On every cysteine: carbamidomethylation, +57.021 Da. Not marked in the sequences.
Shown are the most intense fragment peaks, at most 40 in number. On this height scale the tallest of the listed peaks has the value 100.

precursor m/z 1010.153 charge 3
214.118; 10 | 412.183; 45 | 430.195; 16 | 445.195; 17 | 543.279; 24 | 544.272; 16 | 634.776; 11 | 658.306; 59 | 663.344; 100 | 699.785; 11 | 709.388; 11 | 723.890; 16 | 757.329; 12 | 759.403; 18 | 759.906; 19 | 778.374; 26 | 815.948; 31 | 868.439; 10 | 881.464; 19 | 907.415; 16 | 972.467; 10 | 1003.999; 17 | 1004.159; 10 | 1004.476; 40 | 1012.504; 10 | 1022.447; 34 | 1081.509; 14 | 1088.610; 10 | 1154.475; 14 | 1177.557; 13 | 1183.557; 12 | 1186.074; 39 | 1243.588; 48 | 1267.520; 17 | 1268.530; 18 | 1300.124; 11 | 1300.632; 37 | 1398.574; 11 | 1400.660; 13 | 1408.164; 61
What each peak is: y7 at 663.344 | y8 +D at 778.374 | y10 +ED at 1022.447 | y12 +NM at 1267.520 | y13 +M at 1398.574 | y13(2+) at 699.785 | y22(2+) at 1186.074 | y23(2+) +D at 1243.588 | y24(2+) +L at 1300.124 | y26(2+) +SE at 1408.164 | b2 +NV at 214.118 | b4 +SE at 430.195 | b5 +L at 543.279 | b6 +D at 658.306 | b8 +PI at 868.439 | b13(2+) at 723.890 | b14(2+) +A at 759.403 | b15(2+) +I at 815.948 | b16(2+) +M at 881.464 | b18(2+) +NM at 1003.999 | b21(2+) +EDD at 1183.557 | y22-NH3(2+) at 1177.557 | b4-H2O at 412.183 | parent-H2O(3+) at 1004.159 | parent-NH3(3+) at 1004.476 | int SELD at 445.195 | b14(2+) M+1 at 759.906 | y12 M+1 at 1268.530
Suggested sequence: NVSELDPITLHNLAIMNMEDDPSGGFAK
Estimated confidence: 0.90
Chemical formula: C130H206N34O45S2
Explained intensity: 81%
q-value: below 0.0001
Source protein: Tetratricopeptide repeat protein 30 (EDS130_LOCUS26877, A0A814YHF8)
Position in protein: 266-293
Stretches of unproven order: N1-V2, S3-E4, P7-I8, T9-L13, N17-M18, E19-D20, P22-K28

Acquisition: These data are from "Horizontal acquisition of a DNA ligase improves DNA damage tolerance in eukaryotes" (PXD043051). The sample was obtained from Adineta vaga. For digestion, trypsin was used. Acquired on timsTOF Pro.